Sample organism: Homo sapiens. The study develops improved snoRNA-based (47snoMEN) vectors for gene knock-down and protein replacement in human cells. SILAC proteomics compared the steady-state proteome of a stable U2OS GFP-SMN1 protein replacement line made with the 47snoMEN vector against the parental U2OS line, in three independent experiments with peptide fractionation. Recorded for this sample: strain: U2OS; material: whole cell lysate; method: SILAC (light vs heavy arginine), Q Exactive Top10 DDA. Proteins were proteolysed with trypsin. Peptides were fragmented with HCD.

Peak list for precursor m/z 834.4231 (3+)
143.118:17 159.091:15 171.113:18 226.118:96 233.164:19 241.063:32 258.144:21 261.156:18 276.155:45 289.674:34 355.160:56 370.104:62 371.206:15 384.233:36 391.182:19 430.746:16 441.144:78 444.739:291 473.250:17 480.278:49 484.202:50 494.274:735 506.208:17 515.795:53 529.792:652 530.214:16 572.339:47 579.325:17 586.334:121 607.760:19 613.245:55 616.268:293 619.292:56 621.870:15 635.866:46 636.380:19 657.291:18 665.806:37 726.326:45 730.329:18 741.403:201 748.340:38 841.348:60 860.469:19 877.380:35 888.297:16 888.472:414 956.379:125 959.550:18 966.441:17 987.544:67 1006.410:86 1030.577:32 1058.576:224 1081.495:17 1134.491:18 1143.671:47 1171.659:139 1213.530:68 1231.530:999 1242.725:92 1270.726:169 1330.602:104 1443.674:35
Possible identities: {"RNIPPYFVALVPQEEELDDQ(deam)K": "very strong"}
Mods: deamidation on Q20 | Formula: C113H173N27O37 | Error: -0.4 ppm | Bond coverage: 15 of 20 | Order not fixed by the main ion series: R1-I3, P12-Q13, Q20-K21
Explained peaks: y2 at 276.155, y3 at 391.182, y4 at 506.208, y5 at 619.292, y6 at 748.340, y7 at 877.380, y8 at 1006.410, y10 at 1231.530, y10^2 at 616.268, y11 at 1330.602, y11^2 at 665.806, y12 at 1443.674, b3 at 384.233, b5^2 at 289.674, b6 at 741.403, b6^2 at 371.206, b7 at 888.472, b7^2 at 444.739, b8 at 987.544, b8^2 at 494.274, b9 at 1058.576, b9^2 at 529.792, b10 at 1171.659, b10^2 at 586.334, b11 at 1270.726, b11^2 at 635.866, y2-H2O at 258.144, y6-H2O at 730.329, y10-H2O at 1213.530, y10-NH3^2 at 607.760, y11-NH3^2 at 657.291, a8 at 959.550, a9 at 1030.577, a10 at 1143.671, int(VA-CO) at 143.118, int(VA) at 171.113, int(PQ) at 226.118, int(PQE) at 355.160, int(PQEE) at 484.202, int(PQEEE) at 613.245, int(PQEEEL) at 726.326